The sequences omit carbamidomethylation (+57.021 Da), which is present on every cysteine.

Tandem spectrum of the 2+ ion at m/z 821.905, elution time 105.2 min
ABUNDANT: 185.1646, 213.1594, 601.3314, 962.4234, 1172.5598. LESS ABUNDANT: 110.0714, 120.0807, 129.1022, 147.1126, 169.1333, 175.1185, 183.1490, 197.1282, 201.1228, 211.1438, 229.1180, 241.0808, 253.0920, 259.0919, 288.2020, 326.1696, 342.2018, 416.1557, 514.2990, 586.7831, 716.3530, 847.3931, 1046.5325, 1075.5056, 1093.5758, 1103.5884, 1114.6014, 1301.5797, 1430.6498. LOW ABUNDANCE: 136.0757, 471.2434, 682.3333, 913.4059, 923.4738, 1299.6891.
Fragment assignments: y1 = 175.1185; y2 = 288.2020; y4 = 514.2990; y5 = 601.3314; y6 = 716.3530; y7 = 847.3931; y8 = 962.4234; y9 = 1075.5056; y10 = 1172.5598; y10++ = 586.7831; y12 = 1430.6498; b2 = 213.1594; b3 = 342.2018; b4 = 471.2434; a2 = 185.1646; int. PI-CO = 183.1490; int. VE-CO = 201.1228; int. PI = 211.1438; int. VE = 229.1180; int. EE-H2O = 241.0808; int. EE = 259.0919; int. PID = 326.1696
Match: LVEEPIDMDSPEIR, probability 99%
Elemental formula: C70H115N17O26S; Calculated monoisotopic mass: 1641.7920 Da; Matched intensity: 77%; Backbone bonds with an ion: 11 of 13; Taxon: Homo sapiens; Neutral mass: 1641.795 Da; Stretches of unproven order: L1-V2, P11-E12

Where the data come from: Sample: Homo sapiens. Digestion was done with trypsin. Recorded with HCD fragmentation (instrument: Q Exactive Plus).